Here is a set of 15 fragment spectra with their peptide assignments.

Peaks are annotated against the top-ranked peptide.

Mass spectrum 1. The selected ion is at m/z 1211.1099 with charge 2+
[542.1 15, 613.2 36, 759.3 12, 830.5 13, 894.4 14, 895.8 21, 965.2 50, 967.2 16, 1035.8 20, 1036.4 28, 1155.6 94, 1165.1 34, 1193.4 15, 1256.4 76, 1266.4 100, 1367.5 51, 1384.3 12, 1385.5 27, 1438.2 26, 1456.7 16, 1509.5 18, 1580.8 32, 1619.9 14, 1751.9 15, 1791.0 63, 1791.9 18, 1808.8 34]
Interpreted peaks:
- y9, 759.3
- y10, 830.5
- y13, 1155.6
- y14, 1256.4
- y15, 1385.5
- y16, 1456.7
- y20, 1808.8
- b5, 542.1
- b6, 613.2
- b9, 894.4
- b10, 965.2
- b11, 1036.4
- b13, 1266.4
- y17-H2O, 1509.5
- y20-H2O^2+, 895.8
Putative peptide: (+42.01)-AEVEAAPIAAAETPEVAAAEGAAAAK (confidence 90%)
Calculated mass: 2420.2071 Da

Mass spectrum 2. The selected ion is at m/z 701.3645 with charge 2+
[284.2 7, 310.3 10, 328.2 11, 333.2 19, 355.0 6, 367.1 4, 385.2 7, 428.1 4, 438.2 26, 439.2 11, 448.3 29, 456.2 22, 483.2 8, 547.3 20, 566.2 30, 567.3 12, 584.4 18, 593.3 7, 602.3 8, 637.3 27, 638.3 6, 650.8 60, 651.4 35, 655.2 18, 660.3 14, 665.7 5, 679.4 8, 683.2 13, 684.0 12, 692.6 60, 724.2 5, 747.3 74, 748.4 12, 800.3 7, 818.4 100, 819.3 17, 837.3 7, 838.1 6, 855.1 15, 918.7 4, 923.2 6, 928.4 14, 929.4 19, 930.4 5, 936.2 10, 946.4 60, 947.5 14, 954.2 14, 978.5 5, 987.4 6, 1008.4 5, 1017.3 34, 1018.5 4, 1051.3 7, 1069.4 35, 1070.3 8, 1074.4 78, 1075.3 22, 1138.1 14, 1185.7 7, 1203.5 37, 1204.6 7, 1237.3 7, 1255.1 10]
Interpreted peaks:
- y3, 333.2
- y4, 448.3
- y5, 547.3
- y6, 660.3
- y7, 747.3
- y8, 818.4
- y9, 946.4
- y10, 1017.3
- y11, 1074.4
- y12, 1203.5
- y12^2+, 602.3
- y13^2+, 650.8
- b3, 328.2
- b4, 385.2
- b5, 456.2
- b6, 584.4
- b7, 655.2
- b9, 855.1
- b10, 954.2
- b11, 1069.4
- y8-H2O, 800.3
- y9-H2O, 928.4
- y9-NH3, 929.4
- y12-H2O, 1185.7
- y12-H2O^2+, 593.3
- b4-H2O, 367.1
- b5-H2O, 438.2
- b6-H2O, 566.2
- b7-H2O, 637.3
- b8-H2O, 724.2
- b9-H2O, 837.3
- b11-H2O, 1051.3
- a5, 428.1
- p-H2O^2+, 692.6
- y7 isotope, 748.4
- y8 isotope, 819.3
- y9-NH3 isotope, 930.4
- y9 isotope, 947.5
- y10 isotope, 1018.5
- b11 isotope, 1070.3
- y11 isotope, 1075.3
- y12 isotope, 1204.6
Putative peptide: TPEGAQASLVDSVK (confidence 99%)
Calculated mass: 1400.7147 Da

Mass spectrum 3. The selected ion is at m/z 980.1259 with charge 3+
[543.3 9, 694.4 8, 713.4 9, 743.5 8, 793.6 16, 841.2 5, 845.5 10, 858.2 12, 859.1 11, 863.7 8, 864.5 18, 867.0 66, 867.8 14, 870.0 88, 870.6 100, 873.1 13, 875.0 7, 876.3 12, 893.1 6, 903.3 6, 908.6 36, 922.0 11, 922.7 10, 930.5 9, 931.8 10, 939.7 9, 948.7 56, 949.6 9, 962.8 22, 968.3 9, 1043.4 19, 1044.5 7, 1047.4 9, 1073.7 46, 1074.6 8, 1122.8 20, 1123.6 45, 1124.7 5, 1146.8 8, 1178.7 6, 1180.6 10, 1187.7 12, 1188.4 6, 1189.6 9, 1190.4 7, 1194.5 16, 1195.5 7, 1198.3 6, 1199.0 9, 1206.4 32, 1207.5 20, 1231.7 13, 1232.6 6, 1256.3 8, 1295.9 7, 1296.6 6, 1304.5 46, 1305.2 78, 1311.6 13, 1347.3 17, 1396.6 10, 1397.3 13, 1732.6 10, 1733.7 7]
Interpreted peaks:
- y5, 543.3
- y8, 845.5
- y10, 1123.6
- y11, 1194.5
- y16, 1732.6
- y16^2+, 867.0
- y17^2+, 948.7
- y19^2+, 1073.7
- y20^2+, 1122.8
- y21^2+, 1187.7
- y22^2+, 1256.3
- y23^2+, 1304.5
- y23^3+, 870.0
- y24^3+, 903.3
- y25^3+, 922.0
- b7, 694.4
- b9, 930.5
- b10, 1043.4
- b11, 1206.4
- b16^2+, 873.1
- b17^2+, 908.6
- b19^2+, 1047.4
- b22^2+, 1199.0
- b24^2+, 1311.6
- b25^2+, 1347.3
- b26^2+, 1396.6
- y7-H2O, 713.4
- b11-H2O, 1188.4
- b16-H2O^2+, 863.7
- b22-H2O^2+, 1189.6
- b10 isotope, 1044.5
- y10 isotope, 1124.7
- y11 isotope, 1195.5
- b11 isotope, 1207.5
- y16 isotope, 1733.7
Putative peptide: SSGVPHEVHIYPGC(+57.02)SHAFMNTSPEAVK (confidence 99%)
Calculated mass: 2937.3538 Da

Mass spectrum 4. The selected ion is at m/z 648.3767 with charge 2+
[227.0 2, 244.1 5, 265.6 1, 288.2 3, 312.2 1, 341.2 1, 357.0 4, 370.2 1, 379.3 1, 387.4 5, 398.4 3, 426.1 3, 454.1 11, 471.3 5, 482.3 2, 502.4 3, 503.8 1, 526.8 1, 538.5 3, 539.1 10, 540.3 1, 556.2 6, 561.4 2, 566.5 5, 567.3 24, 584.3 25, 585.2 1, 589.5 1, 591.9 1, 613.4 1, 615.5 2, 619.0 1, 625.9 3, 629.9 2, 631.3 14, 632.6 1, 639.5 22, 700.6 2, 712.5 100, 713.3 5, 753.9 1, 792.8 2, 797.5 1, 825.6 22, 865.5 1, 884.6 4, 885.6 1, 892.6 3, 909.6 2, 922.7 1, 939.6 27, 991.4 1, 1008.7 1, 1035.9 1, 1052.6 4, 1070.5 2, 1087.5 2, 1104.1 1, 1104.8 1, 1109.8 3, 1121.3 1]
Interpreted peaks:
- y2, 288.2
- y3, 387.4
- y4, 502.4
- y5, 615.5
- y6, 712.5
- y7, 825.6
- y8, 939.6
- y9, 1052.6
- y10, 1109.8
- b2, 244.1
- b4, 471.3
- b5, 584.3
- b8, 909.6
- b4-NH3, 454.1
- b5-H2O, 566.5
- b5-NH3, 567.3
- b8-NH3, 892.6
- p-H2O^2+, 639.5
- b5 isotope, 585.2
Putative peptide: WGLNLPIDVLR (confidence 99%)
Calculated mass: 1294.7398 Da

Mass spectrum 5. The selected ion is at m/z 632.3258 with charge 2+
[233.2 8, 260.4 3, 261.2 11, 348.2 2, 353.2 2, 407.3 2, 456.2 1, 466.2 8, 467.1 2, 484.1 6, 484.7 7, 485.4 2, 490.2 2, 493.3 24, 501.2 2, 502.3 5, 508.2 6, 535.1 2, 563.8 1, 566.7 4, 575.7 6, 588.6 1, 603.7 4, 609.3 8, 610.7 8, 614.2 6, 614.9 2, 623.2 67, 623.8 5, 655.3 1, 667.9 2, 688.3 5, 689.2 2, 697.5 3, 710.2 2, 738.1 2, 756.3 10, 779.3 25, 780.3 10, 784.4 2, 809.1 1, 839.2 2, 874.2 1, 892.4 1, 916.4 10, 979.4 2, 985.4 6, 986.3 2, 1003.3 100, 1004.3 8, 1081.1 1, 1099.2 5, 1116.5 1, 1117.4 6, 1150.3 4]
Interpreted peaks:
- y3, 407.3
- y5, 609.3
- y7, 916.4
- y8, 1003.3
- y8^2+, 502.3
- y9, 1150.3
- y9^2+, 575.7
- b2, 261.2
- b9, 1117.4
- y8-H2O, 985.4
- y8-H2O^2+, 493.3
- y9-H2O^2+, 566.7
- a2, 233.2
- y6 or b6, 756.3
- p-H2O^2+, 623.2
Putative peptide: IFSC(+57.02)FTTFLK (confidence 99%)
Calculated mass: 1262.6369 Da

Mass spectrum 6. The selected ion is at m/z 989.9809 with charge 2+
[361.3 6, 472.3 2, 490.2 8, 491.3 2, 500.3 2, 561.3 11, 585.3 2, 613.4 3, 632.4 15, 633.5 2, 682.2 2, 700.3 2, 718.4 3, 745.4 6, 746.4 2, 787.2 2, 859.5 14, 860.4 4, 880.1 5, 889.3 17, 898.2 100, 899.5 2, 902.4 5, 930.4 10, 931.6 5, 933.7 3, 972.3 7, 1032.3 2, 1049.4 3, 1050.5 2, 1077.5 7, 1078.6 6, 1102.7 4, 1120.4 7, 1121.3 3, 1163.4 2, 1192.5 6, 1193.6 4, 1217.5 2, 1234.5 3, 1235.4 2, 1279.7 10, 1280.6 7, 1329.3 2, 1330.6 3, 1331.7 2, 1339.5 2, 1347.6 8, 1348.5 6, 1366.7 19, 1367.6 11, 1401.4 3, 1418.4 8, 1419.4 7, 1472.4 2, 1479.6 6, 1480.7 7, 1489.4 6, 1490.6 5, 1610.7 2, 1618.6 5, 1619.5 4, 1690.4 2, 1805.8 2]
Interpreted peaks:
- y3, 361.3
- y4, 490.2
- y5, 561.3
- y6, 632.4
- y7, 745.4
- y8, 859.5
- y9, 930.4
- y10, 1077.5
- y11, 1192.5
- y12, 1279.7
- y13, 1366.7
- y14, 1479.6
- y15, 1610.7
- y17^2+, 898.2
- y18^2+, 933.7
- b5, 500.3
- b6, 613.4
- b7, 700.3
- b8, 787.2
- b9, 902.4
- b10, 1049.4
- b11, 1120.4
- b12, 1234.5
- b13, 1347.6
- b14, 1418.4
- b16, 1618.6
- b7-H2O, 682.2
- b11-H2O, 1102.7
- b12-NH3, 1217.5
- b13-NH3, 1330.6
- y17-H2O^2+ or y17-NH3^2+, 889.3
- y4 isotope, 491.3
- y6 isotope, 633.5
- y7 isotope, 746.4
- y8 isotope, 860.4
- y9 isotope, 931.6
- b10 isotope, 1050.5
- y10 isotope, 1078.6
- b11 isotope, 1121.3
- y11 isotope, 1193.6
- b12 isotope, 1235.4
- y12 isotope, 1280.6
- b13-NH3 isotope, 1331.7
- y13 isotope, 1367.6
- b14 isotope, 1419.4
- y14 isotope, 1480.7
- b16 isotope, 1619.5
Putative peptide: IAPSMLSSDFANLAAEADR (confidence 99%)
Calculated mass: 1977.9466 Da

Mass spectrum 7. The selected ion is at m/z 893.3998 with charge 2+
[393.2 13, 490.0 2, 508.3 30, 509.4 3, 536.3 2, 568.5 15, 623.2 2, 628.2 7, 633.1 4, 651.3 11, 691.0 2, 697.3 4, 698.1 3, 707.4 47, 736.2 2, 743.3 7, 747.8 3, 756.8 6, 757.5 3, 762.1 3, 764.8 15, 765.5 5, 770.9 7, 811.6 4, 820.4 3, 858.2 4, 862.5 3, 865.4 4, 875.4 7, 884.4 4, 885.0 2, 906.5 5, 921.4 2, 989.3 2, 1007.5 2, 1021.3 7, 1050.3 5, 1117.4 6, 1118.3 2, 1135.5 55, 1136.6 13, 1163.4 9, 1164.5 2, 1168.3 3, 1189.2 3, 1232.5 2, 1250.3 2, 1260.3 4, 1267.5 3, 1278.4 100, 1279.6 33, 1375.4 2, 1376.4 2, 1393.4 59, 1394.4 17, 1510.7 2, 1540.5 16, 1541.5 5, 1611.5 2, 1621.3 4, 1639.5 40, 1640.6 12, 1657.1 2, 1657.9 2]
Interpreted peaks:
- y3, 393.2
- y4, 508.3
- y6, 736.2
- y7, 865.4
- y8, 1021.3
- y10, 1135.5
- y10^2+, 568.5
- y12^2+, 707.4
- y13^2+, 764.8
- b6, 651.3
- b9, 921.4
- b10, 1050.3
- b11, 1163.4
- b12, 1278.4
- b13, 1393.4
- b14, 1540.5
- b15, 1639.5
- y10-H2O, 1117.4
- y11-H2O, 1232.5
- y13-H2O, 1510.7
- b6-H2O, 633.1
- b12-H2O, 1260.3
- b13-H2O, 1375.4
- p-H2O^2+, 884.4
- y4 isotope, 509.4
- y10-H2O isotope, 1118.3
- y10 isotope, 1136.6
- b11 isotope, 1164.5
- b12 isotope, 1279.6
- b13 isotope, 1394.4
- b14 isotope, 1541.5
- b15 isotope, 1640.6
Putative peptide: AGEDYDGGRELDDFVK (confidence 99%)
Calculated mass: 1784.7853 Da

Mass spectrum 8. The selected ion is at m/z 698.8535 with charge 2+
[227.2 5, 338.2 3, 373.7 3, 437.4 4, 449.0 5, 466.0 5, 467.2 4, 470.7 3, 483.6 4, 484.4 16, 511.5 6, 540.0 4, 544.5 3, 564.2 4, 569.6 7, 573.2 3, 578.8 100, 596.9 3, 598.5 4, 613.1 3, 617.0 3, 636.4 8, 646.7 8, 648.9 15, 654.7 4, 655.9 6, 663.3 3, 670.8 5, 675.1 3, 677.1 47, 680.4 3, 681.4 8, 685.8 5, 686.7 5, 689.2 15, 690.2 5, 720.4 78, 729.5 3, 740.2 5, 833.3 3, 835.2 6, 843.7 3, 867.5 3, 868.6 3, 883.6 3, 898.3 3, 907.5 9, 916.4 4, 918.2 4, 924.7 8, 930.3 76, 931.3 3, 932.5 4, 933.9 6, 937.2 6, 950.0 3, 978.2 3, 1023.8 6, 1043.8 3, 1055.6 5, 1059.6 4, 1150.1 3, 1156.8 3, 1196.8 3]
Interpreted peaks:
- y6, 720.4
- y7, 833.3
- y8, 930.3
- y10^2+, 578.8
- b3, 338.2
- b5, 564.2
- b6, 677.1
- b8, 937.2
- b4-H2O, 449.0
- y8 isotope, 931.3
Putative peptide: (-17.03)-QEPEPLPYLAEK (confidence 99%)
Calculated mass: 1395.6922 Da

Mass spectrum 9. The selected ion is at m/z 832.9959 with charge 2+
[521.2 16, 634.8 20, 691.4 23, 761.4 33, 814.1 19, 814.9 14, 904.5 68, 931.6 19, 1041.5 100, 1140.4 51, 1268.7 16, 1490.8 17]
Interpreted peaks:
- y8, 904.5
- y9, 1041.5
- y9^2+, 521.2
- y12, 1268.7
- y12^2+, 634.8
- y13^2+, 691.4
- b8, 761.4
- b10, 931.6
- b15, 1490.8
Putative peptide: GILLGAVHGIVEALFR (confidence 90%)
Calculated mass: 1663.9774 Da

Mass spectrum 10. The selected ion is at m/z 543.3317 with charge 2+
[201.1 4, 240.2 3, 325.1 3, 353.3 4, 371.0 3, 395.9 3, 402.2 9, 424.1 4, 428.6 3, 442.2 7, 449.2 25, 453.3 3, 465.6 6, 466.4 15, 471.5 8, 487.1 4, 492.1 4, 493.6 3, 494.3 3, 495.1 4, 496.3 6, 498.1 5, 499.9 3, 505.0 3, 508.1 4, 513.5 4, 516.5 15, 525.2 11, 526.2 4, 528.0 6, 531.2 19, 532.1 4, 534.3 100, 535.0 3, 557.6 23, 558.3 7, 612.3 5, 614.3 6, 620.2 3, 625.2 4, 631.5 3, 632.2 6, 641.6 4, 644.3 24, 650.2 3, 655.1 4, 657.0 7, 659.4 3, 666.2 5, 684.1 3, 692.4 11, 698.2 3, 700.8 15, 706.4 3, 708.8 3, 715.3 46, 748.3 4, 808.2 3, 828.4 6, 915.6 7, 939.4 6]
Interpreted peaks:
- y4, 402.2
- y5, 531.2
- y6, 644.3
- y7, 715.3
- y8, 828.4
- b5, 442.2
- y9-H2O^2+, 449.2
- b5-H2O, 424.1
- p-H2O^2+, 534.3
- y5 isotope, 532.1
Putative peptide: LGSIAIEAALK (confidence 99%)
Calculated mass: 1084.6492 Da

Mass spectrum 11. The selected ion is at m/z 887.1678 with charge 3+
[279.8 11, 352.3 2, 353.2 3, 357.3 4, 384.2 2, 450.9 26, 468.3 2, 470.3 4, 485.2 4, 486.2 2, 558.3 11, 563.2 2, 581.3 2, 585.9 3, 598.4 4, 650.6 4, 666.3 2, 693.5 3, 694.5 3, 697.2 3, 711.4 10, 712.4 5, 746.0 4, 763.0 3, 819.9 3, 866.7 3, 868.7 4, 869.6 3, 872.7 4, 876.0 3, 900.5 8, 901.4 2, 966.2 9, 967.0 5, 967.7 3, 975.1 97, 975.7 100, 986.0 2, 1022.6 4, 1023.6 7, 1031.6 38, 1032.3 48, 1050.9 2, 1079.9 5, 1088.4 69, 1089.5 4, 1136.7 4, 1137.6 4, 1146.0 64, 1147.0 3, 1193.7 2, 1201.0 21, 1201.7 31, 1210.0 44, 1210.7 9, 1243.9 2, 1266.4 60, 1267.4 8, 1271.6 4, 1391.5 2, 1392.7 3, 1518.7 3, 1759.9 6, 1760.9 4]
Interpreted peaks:
- y4, 558.3
- y4^2+, 279.8
- y7, 900.5
- y7^2+, 450.9
- y13^2+, 763.0
- y14^2+, 819.9
- y15^2+, 876.0
- y17^2+, 975.1
- y18^2+, 1031.6
- y19^2+, 1088.4
- y20^2+, 1146.0
- y21^2+, 1210.0
- y22^2+, 1266.4
- b4, 485.2
- b5, 598.4
- b6, 711.4
- b9, 1022.6
- b13^2+, 746.0
- b16, 1759.9
- y12-H2O, 1392.7
- y17-H2O^2+, 966.2
- y20-H2O^2+, 1136.7
- b3-H2O, 352.3
- b3-NH3, 353.2
- b4-NH3, 468.3
- b5-NH3, 581.3
- b6-H2O, 693.5
- y21-H2O^2+ or y21-NH3^2+, 1201.0
- b6 isotope, 712.4
- y7 isotope, 901.4
- b16 isotope, 1760.9
Putative peptide: KLQDLLPTIINQLGPDNLDNLRR (confidence 99%)
Calculated mass: 2658.4817 Da

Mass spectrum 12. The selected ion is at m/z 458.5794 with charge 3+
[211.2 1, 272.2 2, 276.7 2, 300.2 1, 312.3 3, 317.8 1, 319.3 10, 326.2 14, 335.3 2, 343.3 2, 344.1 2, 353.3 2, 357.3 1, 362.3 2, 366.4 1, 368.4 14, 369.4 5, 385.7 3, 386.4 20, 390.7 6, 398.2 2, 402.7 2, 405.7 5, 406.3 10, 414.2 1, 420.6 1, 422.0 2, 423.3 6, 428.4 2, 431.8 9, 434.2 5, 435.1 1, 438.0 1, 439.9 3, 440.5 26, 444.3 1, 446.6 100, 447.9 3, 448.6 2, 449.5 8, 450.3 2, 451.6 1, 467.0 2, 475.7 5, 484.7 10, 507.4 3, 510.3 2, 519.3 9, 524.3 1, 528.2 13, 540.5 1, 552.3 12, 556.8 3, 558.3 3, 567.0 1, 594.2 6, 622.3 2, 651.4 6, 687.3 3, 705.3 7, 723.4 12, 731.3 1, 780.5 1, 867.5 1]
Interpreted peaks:
- y3, 319.3
- y4, 406.3
- y5, 507.4
- y6, 594.2
- y7, 723.4
- y7^2+, 362.3
- b5, 552.3
- b6, 651.4
- b6^2+, 326.2
- b7^2+, 390.7
- b8^2+, 434.2
- b9^2+, 484.7
- b10^2+, 528.2
- b11^2+, 556.8
- y7-H2O, 705.3
- b10-H2O^2+, 519.3
Putative peptide: ARPNLVESTSGSR (confidence 99%)
Calculated mass: 1372.7059 Da

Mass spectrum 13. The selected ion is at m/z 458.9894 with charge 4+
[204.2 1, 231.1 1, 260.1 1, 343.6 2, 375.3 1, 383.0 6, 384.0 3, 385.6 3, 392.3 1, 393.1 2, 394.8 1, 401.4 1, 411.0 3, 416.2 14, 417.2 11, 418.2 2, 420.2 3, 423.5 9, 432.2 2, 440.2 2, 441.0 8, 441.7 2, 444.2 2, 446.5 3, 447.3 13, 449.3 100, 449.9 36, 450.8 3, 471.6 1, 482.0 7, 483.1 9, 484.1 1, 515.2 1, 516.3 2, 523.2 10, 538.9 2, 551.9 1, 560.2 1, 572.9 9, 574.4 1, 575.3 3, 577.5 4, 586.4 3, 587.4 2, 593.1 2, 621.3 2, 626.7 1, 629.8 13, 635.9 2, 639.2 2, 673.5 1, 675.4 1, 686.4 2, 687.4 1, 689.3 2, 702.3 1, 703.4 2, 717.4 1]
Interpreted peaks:
- y8^2+, 523.2
- y9^2+, 572.9
- y10^2+, 629.8
- b5, 575.3
- b6, 689.3
- y7-H2O^2+, 449.9
Putative peptide: RFASINVENVEENRR (confidence 99%)
Calculated mass: 1831.9289 Da

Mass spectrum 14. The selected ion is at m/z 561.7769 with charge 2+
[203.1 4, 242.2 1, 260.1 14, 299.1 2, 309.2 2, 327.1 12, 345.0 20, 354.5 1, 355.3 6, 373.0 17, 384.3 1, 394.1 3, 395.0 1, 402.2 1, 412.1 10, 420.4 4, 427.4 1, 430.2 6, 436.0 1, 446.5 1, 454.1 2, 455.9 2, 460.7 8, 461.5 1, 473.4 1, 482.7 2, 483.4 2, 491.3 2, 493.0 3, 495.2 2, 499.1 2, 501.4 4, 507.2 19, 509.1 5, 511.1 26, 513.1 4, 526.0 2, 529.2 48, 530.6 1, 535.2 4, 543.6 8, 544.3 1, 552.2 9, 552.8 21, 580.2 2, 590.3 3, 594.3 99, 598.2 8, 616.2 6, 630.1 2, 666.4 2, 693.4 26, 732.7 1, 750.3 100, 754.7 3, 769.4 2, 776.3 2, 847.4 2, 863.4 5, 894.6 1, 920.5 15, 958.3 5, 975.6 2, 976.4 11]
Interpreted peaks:
- y3, 420.4
- y4, 507.2
- y5, 594.3
- y6, 693.4
- y7, 750.3
- y9, 920.5
- y9^2+, 460.7
- b2, 203.1
- b4, 373.0
- b5, 430.2
- b6, 529.2
- b7, 616.2
- b10, 976.4
- b4-H2O, 355.3
- b5-H2O, 412.1
- b7-H2O, 598.2
- b3 or y2, 260.1
- p-H2O^2+, 552.8
Putative peptide: SDGLGVSSC(+57.02)IK (confidence 99%)
Calculated mass: 1121.5387 Da

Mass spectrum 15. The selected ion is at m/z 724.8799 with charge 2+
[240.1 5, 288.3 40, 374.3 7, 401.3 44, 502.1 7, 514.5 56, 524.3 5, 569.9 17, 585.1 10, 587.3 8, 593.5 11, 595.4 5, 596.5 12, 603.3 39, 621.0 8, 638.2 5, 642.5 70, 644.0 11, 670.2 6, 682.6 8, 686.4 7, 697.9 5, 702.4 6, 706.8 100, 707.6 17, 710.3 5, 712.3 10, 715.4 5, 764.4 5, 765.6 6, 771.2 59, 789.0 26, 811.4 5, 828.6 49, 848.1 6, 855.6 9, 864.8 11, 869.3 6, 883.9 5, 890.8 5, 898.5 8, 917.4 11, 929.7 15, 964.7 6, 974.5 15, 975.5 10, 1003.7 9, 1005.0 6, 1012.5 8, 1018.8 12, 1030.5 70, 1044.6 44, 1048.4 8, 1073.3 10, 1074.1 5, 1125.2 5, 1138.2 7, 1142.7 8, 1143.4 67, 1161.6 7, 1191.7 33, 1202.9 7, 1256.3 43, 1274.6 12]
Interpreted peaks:
- y2, 288.3
- y3, 401.3
- y4, 514.5
- y5, 642.5
- y6, 828.6
- y7, 929.7
- y8, 1044.6
- y9, 1191.7
- y9^2+, 596.5
- b8, 1048.4
- b9, 1161.6
- b10, 1274.6
- y6-NH3, 811.4
- b2-H2O, 240.1
- b4-H2O, 502.1
- b5-H2O, 603.3
- b7-H2O, 917.4
- b8-H2O, 1030.5
Putative peptide: EQFDTWQLLLR (confidence 99%)
Calculated mass: 1447.7460 Da

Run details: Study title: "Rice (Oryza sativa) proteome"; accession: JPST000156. Species sampled: Oryza sativa. The proteins were cleaved with trypsin. The spectra were recorded on LTQ Orbitrap. Fragment tolerance: 0.5 m/z.